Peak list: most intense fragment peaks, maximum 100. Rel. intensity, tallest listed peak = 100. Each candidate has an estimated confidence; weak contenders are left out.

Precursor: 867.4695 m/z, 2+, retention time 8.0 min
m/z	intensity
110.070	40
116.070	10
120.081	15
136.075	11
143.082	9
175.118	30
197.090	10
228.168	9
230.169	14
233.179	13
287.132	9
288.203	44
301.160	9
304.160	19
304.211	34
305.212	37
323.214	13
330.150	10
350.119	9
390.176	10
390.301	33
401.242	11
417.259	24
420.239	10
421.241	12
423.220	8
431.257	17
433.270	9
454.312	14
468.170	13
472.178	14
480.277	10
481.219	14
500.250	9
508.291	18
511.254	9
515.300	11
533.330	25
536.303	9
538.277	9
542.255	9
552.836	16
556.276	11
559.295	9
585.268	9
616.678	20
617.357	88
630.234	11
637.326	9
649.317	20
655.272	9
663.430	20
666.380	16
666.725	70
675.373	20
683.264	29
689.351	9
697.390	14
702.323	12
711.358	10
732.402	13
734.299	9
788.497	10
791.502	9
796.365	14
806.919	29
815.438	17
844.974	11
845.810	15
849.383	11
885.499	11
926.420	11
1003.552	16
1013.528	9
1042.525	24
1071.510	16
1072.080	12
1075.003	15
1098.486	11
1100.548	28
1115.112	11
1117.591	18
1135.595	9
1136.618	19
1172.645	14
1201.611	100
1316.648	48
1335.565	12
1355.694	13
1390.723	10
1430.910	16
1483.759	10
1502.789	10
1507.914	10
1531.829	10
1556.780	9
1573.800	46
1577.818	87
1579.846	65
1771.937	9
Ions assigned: 175.118 y1 +R, 288.203 y2 +L, 617.357 y5 +ISE, 732.402 y6 +D, 1201.611 y10, 1316.648 y11 +D, 533.330 b2 +[TMTpro]-LD, 1117.591 b7, 1071.510 y9-17, 1100.548 b7-17, 390.301 a1, 472.178 int. QNND, 305.212 tag ion
Sequence: [TMTpro]-LDLQNNDISELR (confident)
Modifications: a TMTpro tag on the N-terminus
Formula: C67[13C]7H125N19[15N]2O26
Theoretical neutral mass: 1732.9280 Da
Error: -2.1 ppm
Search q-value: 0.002
Taxon: Homo sapiens
Peptide ends: one end was not made by the enzyme
Order taken from the database: L3-N6, I8-E10

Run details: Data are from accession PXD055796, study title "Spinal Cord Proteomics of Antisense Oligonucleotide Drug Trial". The sample originates from Homo sapiens. Experimental condition: run type: fraction series; material: spinal cord tissue; extract: high-pH reversed-phase peptide fraction; fraction: 60. Proteolytic enzyme: trypsin. Tandem mass spectra were obtained on Orbitrap Astral by means of HCD fragmentation.